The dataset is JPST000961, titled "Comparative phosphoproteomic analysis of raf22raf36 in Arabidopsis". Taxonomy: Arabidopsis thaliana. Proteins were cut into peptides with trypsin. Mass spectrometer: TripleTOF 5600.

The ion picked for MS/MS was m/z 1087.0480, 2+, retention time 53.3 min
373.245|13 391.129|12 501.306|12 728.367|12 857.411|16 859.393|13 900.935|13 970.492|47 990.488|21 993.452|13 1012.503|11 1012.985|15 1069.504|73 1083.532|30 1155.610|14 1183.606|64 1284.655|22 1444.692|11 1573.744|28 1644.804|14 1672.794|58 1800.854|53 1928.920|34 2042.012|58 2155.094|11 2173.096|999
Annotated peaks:
2173.096	precursor
1183.606	b11
1672.794	b15
2042.012	b18
1800.854	b16
970.492	b9
1928.920	b17
1573.744	b14
1284.655	b12
990.488	y8
857.411	b8
1012.985	b18-NH3++
1644.804	a15
1155.610	a11
900.935	b16++
373.245	y3
728.367	b7
391.129	TC[Carbamidomethyl]E internal
501.306	y4
1444.692	b13
1012.503	b18-H2O++
Possible identities:
  GRDTLGQEINVTC[Carbamidomethyl]EVQQLL: high
Modified residues: carbamidomethylation on C13 | Elemental formula: C90H153N27O33S | Calculated monoisotopic mass: 2172.0845 Da | Matched intensity: 92% | Backbone bonds with an ion: 11 of 18 | Taxon: Arabidopsis thaliana | Measured neutral mass: 2172.081 Da | Order not shown by the fragments: G1-Q7, N10-V11